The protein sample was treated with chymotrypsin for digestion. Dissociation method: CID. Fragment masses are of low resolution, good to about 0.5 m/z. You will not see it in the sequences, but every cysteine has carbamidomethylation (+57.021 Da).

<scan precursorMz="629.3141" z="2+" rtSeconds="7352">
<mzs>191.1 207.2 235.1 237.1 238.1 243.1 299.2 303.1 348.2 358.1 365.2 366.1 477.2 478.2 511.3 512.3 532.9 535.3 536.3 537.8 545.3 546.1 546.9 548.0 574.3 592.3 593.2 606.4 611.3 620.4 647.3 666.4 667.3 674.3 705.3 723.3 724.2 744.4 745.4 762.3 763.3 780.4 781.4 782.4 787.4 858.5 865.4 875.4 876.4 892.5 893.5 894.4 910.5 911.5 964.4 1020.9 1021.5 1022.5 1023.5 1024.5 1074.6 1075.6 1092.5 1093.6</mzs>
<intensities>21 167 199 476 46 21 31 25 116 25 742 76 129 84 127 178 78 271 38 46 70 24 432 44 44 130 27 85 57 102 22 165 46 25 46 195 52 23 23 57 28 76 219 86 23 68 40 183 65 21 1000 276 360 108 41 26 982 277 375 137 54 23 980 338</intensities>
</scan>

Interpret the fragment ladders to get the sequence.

The 2+ precursor at m/z 629.3141 corresponds to a neutral mass of 1256.614 Da.

y fragments, read from the C-terminus, starting with one water and one proton (19.018):
y2 237.1: +218.1 = possibly A + F, or A + M(+15.99), or M + S
y3 365.2: +128.1 = K/Q
y5 535.3: +170.1 = possibly A + V, or G + L/I
y6 666.4: +131.1 = M
y7 781.4: +115.0 = D
y8 910.5: +129.1 = E
y9 1023.5: +113.0 = L/I
Intact peptide (MH+) less the final y ion: 234.1 = possibly A + Y, or F + S, or H + P, or M(+15.99) + S

Take a proton (1.007) as the start and read the b series from the N-terminus:
b2 235.1: +234.1 = possibly A + Y, or F + S, or H + P, or M(+15.99) + S
b3 348.2: +113.1 = L/I
b4 477.2: +129.0 = E
b5 592.3: +115.1 = D
b6 723.3: +131.0 = M
b7 780.4: +57.1 = G
b8 893.5: +113.1 = L/I
b9 1021.5: +128.0 = K/Q
b10 1092.5: +71.0 = A
From the last b ion to the whole peptide (MH+, less water): 147.1 = F

These singly charged ions give only part of the sequence: <234.1>LEDMGL(K/Q)AF. Leu and Ile weigh the same, so both are written L.

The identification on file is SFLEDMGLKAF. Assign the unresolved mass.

The gap of 234.1 is SF, calculated 234.100.
Its calculated mass is 1256.611 Da, and the precursor gives 1256.614.

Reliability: very strong, 99%
Identified fragments: 893.5 b8, 1021.5 b9, 1092.5 b10, 365.2 y3, 237.1 y2, 546.9 b10 2+, 1023.5 y9, 910.5 y8, 1093.6 b10 isotope, 1022.5 b9 isotope, 894.4 b8 isotope, 535.3 y5, 781.4 y7, 235.1 b2, 723.3 b6, 875.4 b8-H2O, 512.3 y9 2+, 207.2 a2, 666.4 y6, 1024.5 y9 isotope, 592.3 b5, 477.2 b4, 511.3 b9 2+, 348.2 b3, 911.5 y8 isotope, 620.4 precursor-H2O 2+, 782.4 y7 isotope, 780.4 b7, 366.1 y3 isotope, 876.4 b8-H2O isotope, 762.3 b7-H2O, 1074.6 b10-H2O, 724.2 b6 isotope, 667.3 y6 isotope, 705.3 b6-H2O, 574.3 b5-H2O, 865.4 a8, 536.3 y5 isotope, 763.3 b7-H2O isotope, 593.2 b5 isotope, 892.5 y8-H2O